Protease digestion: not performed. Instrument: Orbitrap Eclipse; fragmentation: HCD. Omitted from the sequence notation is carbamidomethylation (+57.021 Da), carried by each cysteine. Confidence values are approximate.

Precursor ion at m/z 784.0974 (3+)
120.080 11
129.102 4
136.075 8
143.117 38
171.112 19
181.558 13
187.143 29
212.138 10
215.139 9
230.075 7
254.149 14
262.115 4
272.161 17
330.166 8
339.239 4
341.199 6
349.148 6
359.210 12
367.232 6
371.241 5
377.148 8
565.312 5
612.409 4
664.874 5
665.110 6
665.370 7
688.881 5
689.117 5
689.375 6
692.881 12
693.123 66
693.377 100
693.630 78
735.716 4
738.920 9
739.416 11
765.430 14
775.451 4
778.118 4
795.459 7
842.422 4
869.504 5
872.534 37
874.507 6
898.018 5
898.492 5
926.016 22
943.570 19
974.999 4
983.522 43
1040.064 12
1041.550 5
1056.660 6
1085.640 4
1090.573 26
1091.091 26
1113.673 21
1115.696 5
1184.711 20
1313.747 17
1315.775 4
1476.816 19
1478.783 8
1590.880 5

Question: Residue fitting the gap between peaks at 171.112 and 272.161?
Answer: The observed gap, 101.049, agrees with the residue mass of threonine (T), 101.048.

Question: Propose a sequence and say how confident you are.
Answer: AVTLDGGFIYEAGLAPYKLRPV [confident]

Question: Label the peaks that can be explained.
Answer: y2 215.14 | y3 371.24 | y5 612.41 | y7 872.53 | y8 943.57 | y9 1056.66 | y10 1113.67 | y11 1184.71 | y12 1313.75 | y13 1476.82 | y13 2+ 738.92 | y14 2+ 795.46 | y17 2+ 926.02 | y18 2+ 983.52 | y19 2+ 1040.06 | y20 2+ 1090.57 | b2 171.11 | b3 272.16 | y18-NH3 2+ 975.00 | b3-H2O 254.15 | b4-H2O 367.23 | a2 143.12 | internal DGG 230.08 | internal TLD 330.17 | imm. F 120.08 | imm. Y 136.08 | y13 2+ 13C 739.42

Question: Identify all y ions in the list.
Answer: y2, y3, y5, y7, y8, y9, y10, y11, y12, y13, y14, y17, y18, y19 and y20.

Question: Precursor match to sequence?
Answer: A theoretical m/z of 784.0984 puts the error at -1.2 ppm.

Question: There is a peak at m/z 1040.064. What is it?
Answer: m/z 1040.064 is y19 2+: the last 19 residues (LDGGFIYEAGLAPYKLRPV), charge 2+.